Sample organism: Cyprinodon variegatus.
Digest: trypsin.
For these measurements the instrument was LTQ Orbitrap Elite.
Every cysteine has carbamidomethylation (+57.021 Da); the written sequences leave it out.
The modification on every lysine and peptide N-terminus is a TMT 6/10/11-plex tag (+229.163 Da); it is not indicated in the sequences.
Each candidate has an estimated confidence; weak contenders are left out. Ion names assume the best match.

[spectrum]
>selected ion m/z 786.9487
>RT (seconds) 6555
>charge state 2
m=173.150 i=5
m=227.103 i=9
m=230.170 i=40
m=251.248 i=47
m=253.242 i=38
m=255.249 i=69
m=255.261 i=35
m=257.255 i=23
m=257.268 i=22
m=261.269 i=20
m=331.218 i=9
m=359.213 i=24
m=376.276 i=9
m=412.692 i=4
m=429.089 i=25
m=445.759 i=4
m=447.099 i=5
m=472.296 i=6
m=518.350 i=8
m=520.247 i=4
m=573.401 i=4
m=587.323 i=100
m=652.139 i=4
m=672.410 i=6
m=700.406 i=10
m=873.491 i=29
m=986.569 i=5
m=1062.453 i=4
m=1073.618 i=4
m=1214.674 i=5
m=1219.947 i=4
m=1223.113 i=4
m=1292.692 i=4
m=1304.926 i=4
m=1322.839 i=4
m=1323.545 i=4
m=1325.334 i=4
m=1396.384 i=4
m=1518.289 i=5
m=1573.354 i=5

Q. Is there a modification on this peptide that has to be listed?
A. No modifications to list.

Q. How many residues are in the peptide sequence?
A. 10 residues long.

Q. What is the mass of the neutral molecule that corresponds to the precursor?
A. 1571.883 Da; that is (m/z − 1.00728) times 2.

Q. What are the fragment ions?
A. 376.276 y1; 518.350 y3; 873.491 y6; 986.569 y7; 1214.674 y9; 359.213 b1; 472.296 b2; 587.323 b3; 700.406 b4; 331.218 a1; 672.410 a4; 230.170 tag ion

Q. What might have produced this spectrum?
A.
1. ELDIPEEAAK (secure, 99%)